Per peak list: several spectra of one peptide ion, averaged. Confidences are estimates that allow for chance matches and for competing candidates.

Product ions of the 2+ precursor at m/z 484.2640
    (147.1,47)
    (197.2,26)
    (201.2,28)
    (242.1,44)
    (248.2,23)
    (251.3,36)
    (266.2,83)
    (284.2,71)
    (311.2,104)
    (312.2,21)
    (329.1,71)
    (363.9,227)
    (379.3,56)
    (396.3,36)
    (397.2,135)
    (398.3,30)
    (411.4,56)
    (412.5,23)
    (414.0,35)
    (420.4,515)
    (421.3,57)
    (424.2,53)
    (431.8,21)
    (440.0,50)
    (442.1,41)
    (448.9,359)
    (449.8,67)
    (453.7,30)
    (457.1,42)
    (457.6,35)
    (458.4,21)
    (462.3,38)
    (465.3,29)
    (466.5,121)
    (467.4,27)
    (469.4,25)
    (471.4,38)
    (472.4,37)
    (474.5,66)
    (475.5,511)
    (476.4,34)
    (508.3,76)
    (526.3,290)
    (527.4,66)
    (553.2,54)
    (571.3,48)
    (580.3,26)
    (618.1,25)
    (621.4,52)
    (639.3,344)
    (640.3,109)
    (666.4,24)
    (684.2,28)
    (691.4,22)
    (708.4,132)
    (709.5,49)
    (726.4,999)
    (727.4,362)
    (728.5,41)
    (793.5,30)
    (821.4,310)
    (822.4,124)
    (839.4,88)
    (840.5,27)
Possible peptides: {"QLAEELHK": "99%"}
Modifications: none; Molecular formula: C42H70N12O14; Matched intensity: 64%; Protein: Pyrin (Mefv, Q9JJ25); Organism: Rattus norvegicus; Order taken from the database: A3-E4
Matched peaks:
147.1 → y1
284.2 → y2
397.2 → y3
526.3 → y4
726.4 → y6
363.9 → y6²⁺
839.4 → y7
420.4 → y7²⁺
242.1 → b2
571.3 → b5
821.4 → b7
266.2 → y2-H2O
379.3 → y3-H2O
508.3 → y4-H2O
708.4 → y6-H2O
424.2 → b4-H2O
553.2 → b5-H2O
666.4 → b6-H2O
475.5 → p-H2O²⁺
398.3 → y3+i
527.4 → y4+i
709.5 → y6-H2O+i
727.4 → y6+i
840.5 → y7+i

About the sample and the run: The sample was prepared from Rattus norvegicus. Fragmentation | CID. Low-resolution MS/MS; allow 0.5 m/z on fragment masses.